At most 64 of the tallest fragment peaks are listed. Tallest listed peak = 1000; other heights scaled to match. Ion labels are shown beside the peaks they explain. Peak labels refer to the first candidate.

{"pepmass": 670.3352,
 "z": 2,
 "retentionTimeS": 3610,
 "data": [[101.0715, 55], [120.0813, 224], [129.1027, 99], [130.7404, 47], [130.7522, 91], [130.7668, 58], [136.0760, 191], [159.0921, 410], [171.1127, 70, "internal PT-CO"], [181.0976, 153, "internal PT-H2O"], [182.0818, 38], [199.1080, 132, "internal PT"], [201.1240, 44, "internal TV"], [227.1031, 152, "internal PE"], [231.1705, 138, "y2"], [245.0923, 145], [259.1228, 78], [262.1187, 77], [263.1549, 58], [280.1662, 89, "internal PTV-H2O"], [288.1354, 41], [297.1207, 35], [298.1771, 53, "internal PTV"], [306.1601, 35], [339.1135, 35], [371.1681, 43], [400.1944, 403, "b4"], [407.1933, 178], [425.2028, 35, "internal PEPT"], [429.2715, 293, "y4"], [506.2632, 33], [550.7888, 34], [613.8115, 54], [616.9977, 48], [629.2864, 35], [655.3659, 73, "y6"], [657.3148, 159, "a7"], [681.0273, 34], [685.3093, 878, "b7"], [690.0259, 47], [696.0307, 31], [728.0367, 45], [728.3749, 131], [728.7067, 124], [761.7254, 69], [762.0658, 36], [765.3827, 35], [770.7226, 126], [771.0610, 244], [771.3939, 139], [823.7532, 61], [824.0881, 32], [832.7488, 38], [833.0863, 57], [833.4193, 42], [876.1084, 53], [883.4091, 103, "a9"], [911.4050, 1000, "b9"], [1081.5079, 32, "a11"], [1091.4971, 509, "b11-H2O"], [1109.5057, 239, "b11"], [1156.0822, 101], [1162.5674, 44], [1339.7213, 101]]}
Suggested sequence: RGADPGMPEPTVL, probability 0.90
Share of listed intensity explained: 55%; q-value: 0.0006; Source protein: Mitochondrial import receptor subunit TOM7 homolog (TOMM7, Q9P0U1); Location: 38-50; Residues whose order the peaks leave open: R1-D4, P5-M7, P8-E9, P10-T11, V12-L13

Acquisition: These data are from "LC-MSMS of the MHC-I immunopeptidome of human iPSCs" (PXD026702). The sample was taken from Homo sapiens. The study profiles MHC class I-presented peptides of human induced pluripotent stem cells to find pluripotency-associated peptides that could serve as shared tumor-specific antigens. Three iPSC lines were analysed either untreated or after interferon gamma treatment to raise MHC-I levels, each in two technical injections. Sample details: strain: Fibro-iPSC; material: cells; treatment: untreated; extract: MHC class I immunoprecipitation (W6/32). There was no protease digestion in this experiment. Instrument = Q Exactive HF.